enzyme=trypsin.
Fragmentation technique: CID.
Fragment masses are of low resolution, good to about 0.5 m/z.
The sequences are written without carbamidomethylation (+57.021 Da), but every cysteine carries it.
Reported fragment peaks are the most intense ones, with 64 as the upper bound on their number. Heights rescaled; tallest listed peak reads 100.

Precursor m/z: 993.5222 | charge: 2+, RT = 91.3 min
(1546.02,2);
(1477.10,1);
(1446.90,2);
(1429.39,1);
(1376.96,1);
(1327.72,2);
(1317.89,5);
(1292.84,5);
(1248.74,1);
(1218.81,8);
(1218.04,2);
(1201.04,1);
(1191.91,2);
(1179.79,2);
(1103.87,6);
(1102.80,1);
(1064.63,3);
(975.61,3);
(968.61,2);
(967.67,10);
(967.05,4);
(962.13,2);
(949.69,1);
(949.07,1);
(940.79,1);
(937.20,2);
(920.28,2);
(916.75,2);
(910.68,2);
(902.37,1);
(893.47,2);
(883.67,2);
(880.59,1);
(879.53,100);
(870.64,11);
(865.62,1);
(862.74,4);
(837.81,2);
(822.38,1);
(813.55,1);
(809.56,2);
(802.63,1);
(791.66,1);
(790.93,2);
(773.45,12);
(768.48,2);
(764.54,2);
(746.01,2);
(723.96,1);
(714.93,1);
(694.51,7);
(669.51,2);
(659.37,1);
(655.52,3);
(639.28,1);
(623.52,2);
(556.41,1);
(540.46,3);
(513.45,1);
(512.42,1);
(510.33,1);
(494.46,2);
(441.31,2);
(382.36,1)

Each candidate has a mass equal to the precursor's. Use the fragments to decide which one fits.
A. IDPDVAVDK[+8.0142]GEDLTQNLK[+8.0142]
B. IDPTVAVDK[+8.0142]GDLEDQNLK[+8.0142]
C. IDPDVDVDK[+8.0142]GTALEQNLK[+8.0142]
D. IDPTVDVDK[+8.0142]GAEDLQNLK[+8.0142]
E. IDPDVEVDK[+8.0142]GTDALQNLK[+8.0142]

Candidate E: IDPDVEVDK[+8.0142]GTDALQNLK[+8.0142]. Per candidate, the matched b and y ions number 16 for A, 7 for B, 15 for C, 9 for D and 26 for E.

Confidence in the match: 0.99
Peak labels:
- b4, 441.31
- b5, 540.46
- b6, 669.51
- y6, 694.51
- b7, 768.48
- y14++, 773.45
- y16-H2O++, 870.64
- y16++, 879.53
- b8, 883.67
- y8, 910.68
- b17++, 916.75
- y17++, 937.20
- y9, 967.67
- y9 13C, 968.61
- y10, 1103.87
- y11, 1218.81
- b12, 1292.84
- y12, 1317.89
- y13, 1446.90